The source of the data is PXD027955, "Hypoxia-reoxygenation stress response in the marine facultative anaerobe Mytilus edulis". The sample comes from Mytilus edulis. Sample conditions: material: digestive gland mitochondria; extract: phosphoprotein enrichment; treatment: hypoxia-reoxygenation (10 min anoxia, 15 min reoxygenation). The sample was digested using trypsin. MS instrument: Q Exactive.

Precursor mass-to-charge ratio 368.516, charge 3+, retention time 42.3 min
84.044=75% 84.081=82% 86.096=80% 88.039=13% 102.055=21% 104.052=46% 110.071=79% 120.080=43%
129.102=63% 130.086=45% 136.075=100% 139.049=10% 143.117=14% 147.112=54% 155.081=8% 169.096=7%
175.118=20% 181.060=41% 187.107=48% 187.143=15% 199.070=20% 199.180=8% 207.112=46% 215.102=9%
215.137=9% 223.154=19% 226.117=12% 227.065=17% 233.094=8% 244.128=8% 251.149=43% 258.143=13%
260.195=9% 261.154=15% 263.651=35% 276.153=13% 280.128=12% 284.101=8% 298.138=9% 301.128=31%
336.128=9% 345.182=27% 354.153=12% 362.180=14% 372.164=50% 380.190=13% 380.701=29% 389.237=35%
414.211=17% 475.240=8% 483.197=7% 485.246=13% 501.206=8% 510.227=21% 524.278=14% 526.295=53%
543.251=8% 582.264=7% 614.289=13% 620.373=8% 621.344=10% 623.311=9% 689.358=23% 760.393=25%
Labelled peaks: 147.112 y1; 276.153 y2; 389.237 y3; 526.295 y4; 263.651 y4^2; 689.358 y5; 345.182 y5^2; 760.393 y6; 380.701 y6^2; 129.102 y1-H2O; 130.086 y1-NH3; 258.143 y2-H2O; 227.065 b2-H2O; 102.055 a1; 362.180 int. HLE-H2O; 372.164 int. AYH; 380.190 int. HLE; 414.211 int. YHL; 485.246 int. AYHL; 543.251 int. YHLE; 84.044 Imm-E-H2O; 84.081 Imm-K-NH3; 86.096 Imm-L/I; 88.039 Imm-D; 110.071 Imm-H; 136.075 Imm-Y
Proposed peptide: EDVAYHLEK
How sure: 0.99
Modifications: none; Formula: C49H74N12O17; Monoisotopic mass: 1102.5295 Da; Share of listed intensity explained: 61%; Bonds covered: 6 of 8; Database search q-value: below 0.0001; Protein: COL6A (MEDL_61672, A0A8S3UXN4); Protein positions: 182-190; Neutral mass: 1102.526 Da; Order taken from the database: E1-V3